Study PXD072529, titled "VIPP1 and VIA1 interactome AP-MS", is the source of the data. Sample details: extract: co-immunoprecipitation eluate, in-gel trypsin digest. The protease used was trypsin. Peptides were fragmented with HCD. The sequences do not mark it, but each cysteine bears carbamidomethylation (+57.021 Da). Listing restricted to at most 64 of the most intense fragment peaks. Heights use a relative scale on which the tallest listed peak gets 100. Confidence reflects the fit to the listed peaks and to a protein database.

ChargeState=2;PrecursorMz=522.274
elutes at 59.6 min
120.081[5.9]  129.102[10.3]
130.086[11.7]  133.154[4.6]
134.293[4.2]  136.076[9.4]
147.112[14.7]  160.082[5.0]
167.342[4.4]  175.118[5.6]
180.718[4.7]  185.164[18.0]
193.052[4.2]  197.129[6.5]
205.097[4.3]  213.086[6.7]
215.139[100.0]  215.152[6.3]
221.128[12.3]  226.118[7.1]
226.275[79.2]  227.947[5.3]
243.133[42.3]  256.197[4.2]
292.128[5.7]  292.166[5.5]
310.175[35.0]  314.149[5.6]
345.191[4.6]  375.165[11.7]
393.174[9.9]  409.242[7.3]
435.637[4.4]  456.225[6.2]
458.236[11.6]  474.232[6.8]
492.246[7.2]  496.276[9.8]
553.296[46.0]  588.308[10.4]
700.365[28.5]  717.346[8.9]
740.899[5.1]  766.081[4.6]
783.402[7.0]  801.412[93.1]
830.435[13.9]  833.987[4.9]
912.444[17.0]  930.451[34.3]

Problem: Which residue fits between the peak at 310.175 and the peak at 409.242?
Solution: A difference of 99.067 is observed; it matches valine (V), residue mass 99.068.

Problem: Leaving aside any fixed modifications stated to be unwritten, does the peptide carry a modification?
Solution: None to report.

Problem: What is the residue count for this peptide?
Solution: It has 9 residues.

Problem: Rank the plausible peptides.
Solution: LETFGSVYK, very high, 99%

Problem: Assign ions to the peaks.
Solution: 147.112 y1 | 310.175 y2 | 409.242 y3 | 496.276 y4 | 553.296 y5 | 700.365 y6 | 801.412 y7 | 930.451 y8 | 243.133 b2 | 129.102 y1-H2O | 130.086 y1-NH3 | 292.166 y2-H2O | 783.402 y7-H2O | 912.444 y8-H2O | 215.139 a2 | 205.097 int(FG) | 292.128 int(FGS) | 393.174 int(TFGS) | 120.081 imm F | 136.076 imm Y

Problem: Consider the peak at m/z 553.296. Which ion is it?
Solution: The signal at m/z 553.296 is annotated y5: the last 5 residues (GSVYK), charge 1+.

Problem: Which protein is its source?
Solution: 40S ribosomal protein S7 (CHLRE_12g498900v5, A8JGI9, Chlamydomonas reinhardtii), residues 169 to 177.